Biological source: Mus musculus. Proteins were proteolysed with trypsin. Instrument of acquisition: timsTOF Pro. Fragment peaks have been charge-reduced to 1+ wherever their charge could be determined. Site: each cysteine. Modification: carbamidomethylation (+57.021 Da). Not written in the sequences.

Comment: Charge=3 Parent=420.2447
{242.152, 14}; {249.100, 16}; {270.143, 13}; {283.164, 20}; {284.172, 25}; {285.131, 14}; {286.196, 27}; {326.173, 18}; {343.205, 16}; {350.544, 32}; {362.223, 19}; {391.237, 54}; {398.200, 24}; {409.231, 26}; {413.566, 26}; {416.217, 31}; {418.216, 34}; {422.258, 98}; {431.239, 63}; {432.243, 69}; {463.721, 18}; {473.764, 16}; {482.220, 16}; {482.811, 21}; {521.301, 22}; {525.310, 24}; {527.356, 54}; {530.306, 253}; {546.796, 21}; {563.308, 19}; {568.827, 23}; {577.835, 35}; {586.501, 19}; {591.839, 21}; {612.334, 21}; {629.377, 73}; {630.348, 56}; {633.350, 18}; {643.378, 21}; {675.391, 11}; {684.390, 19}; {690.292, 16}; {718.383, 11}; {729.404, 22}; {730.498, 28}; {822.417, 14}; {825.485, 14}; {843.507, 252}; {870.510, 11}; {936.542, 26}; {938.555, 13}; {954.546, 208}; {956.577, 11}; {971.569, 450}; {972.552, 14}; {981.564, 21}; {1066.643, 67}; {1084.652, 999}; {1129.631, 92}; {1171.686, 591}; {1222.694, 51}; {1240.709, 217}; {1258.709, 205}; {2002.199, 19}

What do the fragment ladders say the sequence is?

The precursor is at m/z 420.2447, its charge is 3+, and its neutral mass is 1257.712 Da.

The y series is read from the C-terminus and starts from water plus a proton (19.018):
y2 284.172: +265.154 = possibly H + K (order not shown)
y3 431.239: +147.067 = F
y4 530.306: +99.067 = V
y5 629.377: +99.071 = V
y 843.507: +214.130 = possibly L/I + T (order not shown)
y 971.569: +128.062 = Q
y 1084.652: +113.083 = L/I
y 1171.686: +87.034 = S
Last y ion to whole peptide (MH+): 87.03 = S

The b ions, taken from the N-terminus, build up from a proton (1.007):
b 416.217: +415.210 = a gap that this step does not resolve
b 630.348: +214.131 = possibly L/I + T (order not shown)
b 729.404: +99.056 = V

From these steps alone: SSLQ[gap 214.131]VVF[gap 265.154]. Leu and Ile weigh the same, so both are written L.

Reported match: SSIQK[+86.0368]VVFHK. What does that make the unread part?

K[+86.0368] accounts for the 214.131 gap (calc. 214.132).
HK accounts for the 265.154 gap (calc. 265.154).
Total: 1257.708 Da calculated, 1257.712 Da from the precursor.

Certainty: 90%
Annotated peaks:
m/z 242.15: internal IQ
m/z 270.14: b3-H2O
m/z 284.17: y2
m/z 362.22: y8+++
m/z 398.20: b4-H2O
m/z 416.22: b4
m/z 422.26: y6++
m/z 431.24: y3
m/z 530.31: y4
m/z 577.84: y9-NH3++
m/z 612.33: b5-H2O
m/z 629.38: y5
m/z 630.35: b5
m/z 729.40: b6
m/z 843.51: y6
m/z 954.55: y7-NH3
m/z 971.57: y7
m/z 1084.65: y8
m/z 1171.69: y9
m/z 1258.71: precursor